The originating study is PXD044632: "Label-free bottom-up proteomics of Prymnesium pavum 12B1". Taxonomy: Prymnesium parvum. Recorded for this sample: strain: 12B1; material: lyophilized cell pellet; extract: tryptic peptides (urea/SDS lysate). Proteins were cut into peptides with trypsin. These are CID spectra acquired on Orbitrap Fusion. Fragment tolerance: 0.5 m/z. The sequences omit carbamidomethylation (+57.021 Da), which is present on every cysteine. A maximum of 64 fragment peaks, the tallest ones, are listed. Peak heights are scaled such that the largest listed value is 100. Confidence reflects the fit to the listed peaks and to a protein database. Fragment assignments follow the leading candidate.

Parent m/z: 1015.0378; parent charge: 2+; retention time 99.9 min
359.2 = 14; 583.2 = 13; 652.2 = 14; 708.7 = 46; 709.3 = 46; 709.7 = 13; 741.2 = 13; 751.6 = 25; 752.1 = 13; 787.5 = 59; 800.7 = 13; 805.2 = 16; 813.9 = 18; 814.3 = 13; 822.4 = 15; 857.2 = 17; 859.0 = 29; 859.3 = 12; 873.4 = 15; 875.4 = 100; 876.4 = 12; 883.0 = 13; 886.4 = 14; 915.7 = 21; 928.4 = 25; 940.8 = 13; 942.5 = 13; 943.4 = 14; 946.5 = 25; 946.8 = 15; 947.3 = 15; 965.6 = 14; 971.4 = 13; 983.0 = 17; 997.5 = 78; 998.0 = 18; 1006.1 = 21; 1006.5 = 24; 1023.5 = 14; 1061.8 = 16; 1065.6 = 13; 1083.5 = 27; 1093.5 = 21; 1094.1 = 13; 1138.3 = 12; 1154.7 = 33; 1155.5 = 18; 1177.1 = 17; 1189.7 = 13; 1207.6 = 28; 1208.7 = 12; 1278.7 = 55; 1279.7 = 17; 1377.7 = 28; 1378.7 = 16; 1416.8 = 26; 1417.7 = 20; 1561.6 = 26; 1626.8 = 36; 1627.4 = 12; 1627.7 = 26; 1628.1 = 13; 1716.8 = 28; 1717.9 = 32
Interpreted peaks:
y8 875.4
y9 946.5
y10 1093.5
y11 1207.6
y12 1278.7
y13 1377.7
y16 1716.8
y16^2 859.0
y17^2 915.7
b8 822.4
b10 1083.5
b11 1154.7
b10-H2O 1065.6
precursor-H2O^2 1006.1
y8 isotope 876.4
b11 isotope 1155.5
y11 isotope 1208.7
y12 isotope 1279.7
y13 isotope 1378.7
y16 isotope 1717.9
Peptide: AKLPELVANFAPCAATLDK
Est. probability: 0.90
Bond coverage: 8 of 18
From protein: Triosephosphate isomerase (AB1Y20_020169, A0AB34JWJ5)
Position in protein: 19-37
Order taken from the database: A1-K2, P4-L6, P12-K19